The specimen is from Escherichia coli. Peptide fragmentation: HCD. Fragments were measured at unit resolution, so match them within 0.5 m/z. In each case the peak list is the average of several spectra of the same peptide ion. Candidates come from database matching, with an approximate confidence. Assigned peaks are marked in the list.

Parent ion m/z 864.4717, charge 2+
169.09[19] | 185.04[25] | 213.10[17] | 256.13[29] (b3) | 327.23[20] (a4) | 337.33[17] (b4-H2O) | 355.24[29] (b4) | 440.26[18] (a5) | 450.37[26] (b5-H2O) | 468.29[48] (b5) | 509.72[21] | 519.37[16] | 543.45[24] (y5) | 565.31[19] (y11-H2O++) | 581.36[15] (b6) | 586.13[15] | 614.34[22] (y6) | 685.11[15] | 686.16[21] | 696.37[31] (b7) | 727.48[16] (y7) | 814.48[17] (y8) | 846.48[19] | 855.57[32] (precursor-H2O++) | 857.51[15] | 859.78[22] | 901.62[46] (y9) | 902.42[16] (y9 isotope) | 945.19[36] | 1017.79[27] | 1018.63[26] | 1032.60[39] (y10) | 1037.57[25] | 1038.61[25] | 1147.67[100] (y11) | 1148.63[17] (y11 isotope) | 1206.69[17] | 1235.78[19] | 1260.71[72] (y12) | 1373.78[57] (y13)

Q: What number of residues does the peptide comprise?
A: The peptide has 17 residues.

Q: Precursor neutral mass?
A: It comes to 1726.929 Da, via (m/z − 1.00728) × 2.

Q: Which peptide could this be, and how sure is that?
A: PGTVLIDMSSIAPLASR
Conf.: near certain

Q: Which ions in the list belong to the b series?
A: b3, b4, b5, b6 and b7.

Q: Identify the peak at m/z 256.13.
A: The peak at m/z 256.13 is b3: the first 3 residues (PGT), charge 1+.

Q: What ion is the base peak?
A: The peak at m/z 1147.67 comes from y11, that is, the last 11 residues (DMSSIAPLASR), charge 1+.